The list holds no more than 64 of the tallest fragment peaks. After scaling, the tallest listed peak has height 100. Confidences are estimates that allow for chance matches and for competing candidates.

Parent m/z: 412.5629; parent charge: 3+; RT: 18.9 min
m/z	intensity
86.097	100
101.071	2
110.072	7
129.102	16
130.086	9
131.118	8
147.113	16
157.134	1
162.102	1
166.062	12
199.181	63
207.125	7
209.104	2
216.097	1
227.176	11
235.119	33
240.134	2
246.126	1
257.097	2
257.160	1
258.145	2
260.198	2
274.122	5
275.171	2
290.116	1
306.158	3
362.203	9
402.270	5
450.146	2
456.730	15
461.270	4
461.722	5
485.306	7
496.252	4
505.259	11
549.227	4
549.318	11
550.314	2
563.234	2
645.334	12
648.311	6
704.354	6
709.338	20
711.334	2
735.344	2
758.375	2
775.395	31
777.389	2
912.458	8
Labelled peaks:
y_1 147.11
y_2 275.17
y_3 362.20
y_4 461.27
y_6 704.35
y_8 912.46
y_8 2+ 456.73
y_9 2+ 505.26
b_2 227.18
b_7 775.40
y_1-H2O 129.10
y_1-NH3 130.09
y_2-H2O 257.16
y_2-NH3 258.15
y_9-H2O 2+ 496.25
b_7-NH3 758.38
a_2 199.18
PH-CO internal 207.13
HA internal 209.10
SQ internal 216.10
PH internal 235.12
PHA internal 306.16
PHANEV internal 648.31
immonium L/I 86.10
immonium Q 101.07
immonium H 110.07
Best match: LLPHANEVSQK
Match confidence: 99%
Other contenders: none
Calculated monoisotopic mass: 1234.6670 Da; Precursor mass error: -0.1 ppm; Explained intensity: 77%; Bond coverage: 7 of 10; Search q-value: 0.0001; Protein's organism: Homo sapiens; Observed mass: 1234.667 Da

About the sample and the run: The sample was obtained from Homo sapiens. The proteins underwent trypsin digestion. Acquired on Q Exactive HF.